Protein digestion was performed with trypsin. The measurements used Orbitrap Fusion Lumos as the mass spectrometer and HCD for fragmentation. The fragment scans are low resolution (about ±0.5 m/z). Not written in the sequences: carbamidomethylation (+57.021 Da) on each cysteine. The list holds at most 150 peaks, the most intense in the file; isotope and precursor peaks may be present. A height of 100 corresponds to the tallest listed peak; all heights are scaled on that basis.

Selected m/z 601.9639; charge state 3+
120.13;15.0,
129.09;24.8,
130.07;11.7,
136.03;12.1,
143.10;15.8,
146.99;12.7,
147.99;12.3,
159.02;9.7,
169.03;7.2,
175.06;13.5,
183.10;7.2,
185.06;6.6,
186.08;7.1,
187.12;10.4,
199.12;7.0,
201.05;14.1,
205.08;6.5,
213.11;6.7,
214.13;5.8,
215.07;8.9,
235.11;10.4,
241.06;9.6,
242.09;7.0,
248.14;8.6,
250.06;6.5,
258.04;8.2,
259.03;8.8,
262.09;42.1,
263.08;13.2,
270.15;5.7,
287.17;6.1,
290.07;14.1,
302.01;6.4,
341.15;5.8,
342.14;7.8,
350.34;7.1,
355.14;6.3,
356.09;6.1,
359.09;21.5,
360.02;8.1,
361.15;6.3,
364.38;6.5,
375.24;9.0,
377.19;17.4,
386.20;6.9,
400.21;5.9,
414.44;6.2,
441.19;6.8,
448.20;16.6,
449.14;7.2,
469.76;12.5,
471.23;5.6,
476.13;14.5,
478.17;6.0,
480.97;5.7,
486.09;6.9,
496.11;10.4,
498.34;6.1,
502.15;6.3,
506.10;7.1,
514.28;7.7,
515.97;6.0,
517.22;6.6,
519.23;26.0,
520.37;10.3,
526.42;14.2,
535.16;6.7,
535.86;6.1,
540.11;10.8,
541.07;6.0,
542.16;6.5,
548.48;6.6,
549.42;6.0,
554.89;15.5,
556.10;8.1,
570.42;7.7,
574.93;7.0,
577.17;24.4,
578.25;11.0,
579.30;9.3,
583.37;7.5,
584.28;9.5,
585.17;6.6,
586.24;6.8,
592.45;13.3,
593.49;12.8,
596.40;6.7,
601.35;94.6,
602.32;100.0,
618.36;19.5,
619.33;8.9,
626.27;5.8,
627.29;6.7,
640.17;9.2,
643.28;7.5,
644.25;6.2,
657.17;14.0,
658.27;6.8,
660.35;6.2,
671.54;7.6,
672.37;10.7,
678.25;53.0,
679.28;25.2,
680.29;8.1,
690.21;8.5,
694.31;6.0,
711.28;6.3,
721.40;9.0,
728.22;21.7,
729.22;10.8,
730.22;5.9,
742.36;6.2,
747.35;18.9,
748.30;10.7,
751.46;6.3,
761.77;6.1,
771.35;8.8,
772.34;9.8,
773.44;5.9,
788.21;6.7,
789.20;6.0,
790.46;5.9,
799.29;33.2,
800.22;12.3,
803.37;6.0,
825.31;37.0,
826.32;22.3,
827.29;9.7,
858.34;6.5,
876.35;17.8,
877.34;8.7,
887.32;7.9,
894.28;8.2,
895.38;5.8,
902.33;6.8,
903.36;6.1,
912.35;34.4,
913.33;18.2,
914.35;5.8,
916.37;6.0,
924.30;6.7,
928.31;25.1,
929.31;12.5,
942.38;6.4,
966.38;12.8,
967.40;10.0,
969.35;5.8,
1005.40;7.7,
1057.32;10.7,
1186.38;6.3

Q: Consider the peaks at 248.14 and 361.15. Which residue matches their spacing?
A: Observed 113.01, residue mass 113.08, matched to leucine or isoleucine (L/I).

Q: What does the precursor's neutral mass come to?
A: 1802.870 Da [(m/z − 1.00728) × 3].

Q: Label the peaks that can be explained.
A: y1 +K (146.99), y2 +T (248.14), y3 +L (361.15), y4 +S (448.20), y5 +A (519.23), y6 +V (618.36), y7 +E (747.35), y8 +E (876.35), y9 +E (1005.40), b2 +AN (186.08), b4 +ER (471.23), b5 +A (542.16), b6 +D (657.17), b7 +A (728.22), b8 +A (799.29), b8 2+ (400.21), b9 +E (928.31), b10 +E (1057.32), b11 +E (1186.38), b12 2+ +V (643.28), y1-H2O (129.09), b2-NH3 (169.03), b6-NH3 (640.17), b7-NH3 (711.28), y5 M+1 (520.37), y6 M+1 (619.33), b7 M+1 (729.22), y7 M+1 (748.30), b8 M+1 (800.22), y8 M+1 (877.34), b9 M+1 (929.31)

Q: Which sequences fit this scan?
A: ANERADAAEEEVASLTK
P(correct): 99%
Other contenders: nothing close